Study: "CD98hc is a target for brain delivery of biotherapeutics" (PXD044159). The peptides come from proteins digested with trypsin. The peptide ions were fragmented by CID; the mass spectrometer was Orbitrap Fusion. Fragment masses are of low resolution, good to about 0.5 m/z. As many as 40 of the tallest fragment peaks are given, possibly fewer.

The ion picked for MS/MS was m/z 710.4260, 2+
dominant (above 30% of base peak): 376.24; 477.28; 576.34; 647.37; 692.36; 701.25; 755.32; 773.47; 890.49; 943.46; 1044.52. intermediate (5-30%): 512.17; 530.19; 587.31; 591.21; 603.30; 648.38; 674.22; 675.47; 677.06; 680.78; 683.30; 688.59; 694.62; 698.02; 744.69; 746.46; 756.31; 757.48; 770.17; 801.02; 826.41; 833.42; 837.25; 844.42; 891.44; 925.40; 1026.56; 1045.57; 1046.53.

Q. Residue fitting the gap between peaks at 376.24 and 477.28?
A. Subtraction gives 101.04, which matches the residue mass of threonine (T) (101.05).

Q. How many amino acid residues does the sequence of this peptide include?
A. 12 residues long.

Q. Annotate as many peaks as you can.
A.
- y1, 376.24
- y2, 477.28
- y3, 576.34
- y4, 647.37
- y5, 746.46
- y6, 833.42
- y7, 890.49
- y10 2+, 603.30
- b5, 530.19
- b6, 587.31
- b7, 674.22
- b8, 773.47
- b9, 844.42
- b10, 943.46
- b11, 1044.52
- b5-H2O, 512.17
- b8-H2O, 755.32
- b9-H2O, 826.41
- b10-H2O, 925.40
- b11-H2O, 1026.56
- p-H2O 2+, 701.25
- y4 M+1, 648.38
- b8-H2O M+1, 756.31
- y7 M+1, 891.44
- b11 M+1, 1045.57

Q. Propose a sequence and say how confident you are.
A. TLMALGSVAVTK[TMT6plex]
Assignment confidence: secure
Alternative assignments: none found

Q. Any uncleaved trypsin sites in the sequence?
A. No.

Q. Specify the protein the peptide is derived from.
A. Transgelin-3 (TAGLN3, Q9UI15), residues 128 to 139.